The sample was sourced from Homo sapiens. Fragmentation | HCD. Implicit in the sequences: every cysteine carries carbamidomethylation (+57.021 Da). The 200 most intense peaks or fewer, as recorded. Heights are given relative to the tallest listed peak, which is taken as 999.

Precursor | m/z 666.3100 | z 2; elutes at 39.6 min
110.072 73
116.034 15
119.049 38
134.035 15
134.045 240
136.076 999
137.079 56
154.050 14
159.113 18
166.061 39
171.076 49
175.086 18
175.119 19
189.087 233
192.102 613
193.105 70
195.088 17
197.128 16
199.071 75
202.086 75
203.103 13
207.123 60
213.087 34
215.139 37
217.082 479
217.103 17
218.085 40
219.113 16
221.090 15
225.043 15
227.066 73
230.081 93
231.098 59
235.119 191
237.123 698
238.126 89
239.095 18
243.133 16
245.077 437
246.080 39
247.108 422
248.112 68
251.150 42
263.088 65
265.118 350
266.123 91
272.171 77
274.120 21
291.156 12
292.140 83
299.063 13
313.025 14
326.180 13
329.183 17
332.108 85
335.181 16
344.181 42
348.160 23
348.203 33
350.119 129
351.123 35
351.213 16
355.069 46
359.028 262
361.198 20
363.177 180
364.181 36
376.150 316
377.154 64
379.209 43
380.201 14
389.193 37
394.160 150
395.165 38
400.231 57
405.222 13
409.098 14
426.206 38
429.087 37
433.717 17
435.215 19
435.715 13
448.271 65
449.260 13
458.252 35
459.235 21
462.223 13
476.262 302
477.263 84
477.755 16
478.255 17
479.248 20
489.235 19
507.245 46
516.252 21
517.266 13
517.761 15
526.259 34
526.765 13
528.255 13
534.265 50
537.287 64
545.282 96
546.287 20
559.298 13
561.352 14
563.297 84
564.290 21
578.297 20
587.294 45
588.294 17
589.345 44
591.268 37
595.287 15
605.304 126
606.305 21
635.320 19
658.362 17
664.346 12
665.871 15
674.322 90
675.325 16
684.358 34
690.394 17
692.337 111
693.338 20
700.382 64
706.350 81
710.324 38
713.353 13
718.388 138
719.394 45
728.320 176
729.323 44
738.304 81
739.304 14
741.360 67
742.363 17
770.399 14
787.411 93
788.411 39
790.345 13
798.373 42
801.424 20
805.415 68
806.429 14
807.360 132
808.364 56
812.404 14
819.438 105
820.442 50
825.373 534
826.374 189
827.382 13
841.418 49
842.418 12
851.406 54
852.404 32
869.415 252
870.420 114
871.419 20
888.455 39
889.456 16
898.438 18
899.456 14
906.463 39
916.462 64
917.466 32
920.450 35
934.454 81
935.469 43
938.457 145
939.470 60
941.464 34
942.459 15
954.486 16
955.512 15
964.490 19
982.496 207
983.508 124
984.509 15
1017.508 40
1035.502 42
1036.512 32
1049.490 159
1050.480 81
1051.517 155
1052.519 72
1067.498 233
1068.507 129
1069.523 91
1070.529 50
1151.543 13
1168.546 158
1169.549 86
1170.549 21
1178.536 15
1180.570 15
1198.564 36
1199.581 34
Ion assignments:
- y1, 134.05
- y2, 263.09
- y3, 350.12
- y7, 728.32
- y8, 825.37
- y9, 938.46
- y10, 1067.50
- y11, 1168.55
- b2, 265.12
- b3, 394.16
- b4, 507.25
- b6, 741.36
- b7, 798.37
- b8, 869.42
- b8(2+), 435.22
- b9, 982.50
- b10, 1069.52
- b11, 1198.56
- y1-H2O, 116.03
- y2-H2O, 245.08
- y3-H2O, 332.11
- y8-H2O, 807.36
- y9-H2O, 920.45
- y10-H2O, 1049.49
- b2-H2O, 247.11
- b3-H2O, 376.15
- b4-H2O, 489.24
- b8-H2O, 851.41
- b8-H2O(2+), 426.21
- b9-H2O, 964.49
- b10-H2O, 1051.52
- b10-H2O(2+), 526.26
- b11-H2O, 1180.57
- a2, 237.12
- a4, 479.25
- a8, 841.42
- internal SE-CO, 189.09
- internal HG, 195.09
- internal SE-H2O, 199.07
- internal TE-CO, 203.10
- internal PH-CO, 207.12
- internal TE-H2O, 213.09
- internal EL-CO, 215.14
- internal SE, 217.08
- internal TE, 231.10
- internal PH, 235.12
- internal EL, 243.13
- internal HGA, 266.12
- internal PHG, 292.14
- internal GAIS, 329.18
- internal TEL, 344.18
- internal LPH, 348.20
- internal PHGA, 363.18
- internal HGAI, 379.21
- internal LPHG, 405.22
- internal PHGAI, 476.26
- internal PHGAIS, 563.30
- immonium H, 110.07
- immonium Y, 136.08
- immonium Y M+1, 137.08
- internal SE M+1, 218.09
- a2 M+1, 238.13
- y2-H2O M+1, 246.08
- b2-H2O M+1, 248.11
- y3 M+1, 351.12
- internal PHGA M+1, 364.18
- b3-H2O M+1, 377.15
- b3 M+1, 395.17
- b8(2+) M+1, 435.72
- internal PHGAI M+1, 477.26
- b10-H2O(2+) M+1, 526.77
- y7 M+1, 729.32
- b6 M+1, 742.36
- y8-H2O M+1, 808.36
- y8 M+1, 826.37
- y8 M+2, 827.38
- a8 M+1, 842.42
- b8-H2O M+1, 852.40
- b8 M+1, 870.42
- b8 M+2, 871.42
- b9 M+1, 983.51
- b9 M+2, 984.51
- b10-H2O M+1, 1052.52
- y10 M+1, 1068.51
- b10 M+1, 1070.53
- y11 M+1, 1169.55
- y11 M+2, 1170.55
Sequence: YTELPHGAISED
Estimated confidence: 0.99
Modifications: none
Elemental formula: C58H86N14O22
Calculated mass: 1330.6041 Da
Source protein: dCTP pyrophosphatase 1 (DCTPP1, Q9H773)
Residues: 141-152
Species: Homo sapiens
Observed mass: 1330.605 Da